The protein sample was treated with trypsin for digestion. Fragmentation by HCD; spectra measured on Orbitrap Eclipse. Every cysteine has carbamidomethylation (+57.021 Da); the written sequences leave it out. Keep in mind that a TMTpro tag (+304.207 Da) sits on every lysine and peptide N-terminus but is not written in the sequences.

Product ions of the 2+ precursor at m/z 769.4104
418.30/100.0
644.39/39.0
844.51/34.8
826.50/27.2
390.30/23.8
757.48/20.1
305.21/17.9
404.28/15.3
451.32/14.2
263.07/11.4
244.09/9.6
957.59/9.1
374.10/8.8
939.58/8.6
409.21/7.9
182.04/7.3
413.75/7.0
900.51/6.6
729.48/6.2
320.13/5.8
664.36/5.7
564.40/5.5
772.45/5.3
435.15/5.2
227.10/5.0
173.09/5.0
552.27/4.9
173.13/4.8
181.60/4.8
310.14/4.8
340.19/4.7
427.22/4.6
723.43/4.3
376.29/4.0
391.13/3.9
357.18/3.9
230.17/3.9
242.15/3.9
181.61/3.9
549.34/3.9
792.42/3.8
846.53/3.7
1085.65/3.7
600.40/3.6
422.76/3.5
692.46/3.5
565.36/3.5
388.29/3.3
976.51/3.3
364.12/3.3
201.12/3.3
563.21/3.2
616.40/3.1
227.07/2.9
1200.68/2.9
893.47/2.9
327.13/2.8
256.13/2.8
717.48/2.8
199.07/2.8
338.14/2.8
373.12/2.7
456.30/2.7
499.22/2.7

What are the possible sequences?
IPEISIQDM[+15.9949]TA (confident)

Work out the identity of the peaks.
| m/z | ion |
|---|---|
| 173.09 | y2-H2O |
| 173.13 | internal IS-CO |
| 201.12 | internal IS |
| 227.10 | internal PE |
| 242.15 | internal IQ |
| 244.09 | internal QD |
| 263.07 | internal DM[+15.9949] |
| 305.21 | intact tag |
| 320.13 | y3-H2O |
| 338.14 | y3 |
| 340.19 | internal PEI |
| 357.18 | internal IQD |
| 364.12 | internal DM[+15.9949]T |
| 390.30 | a1 |
| 391.13 | internal QDM[+15.9949] |
| 418.30 | b1 |
| 427.22 | internal PEIS |
| 435.15 | y4-H2O |
| 563.21 | y5-H2O |
| 616.40 | a3 |
| 644.39 | b3 |
| 729.48 | a4 |
| 757.48 | b4 |
| 826.50 | b5-H2O |
| 844.51 | b5 |
| 939.58 | b6-H2O |
| 957.59 | b6 |
| 1085.65 | b7 |
| 1200.68 | b8 |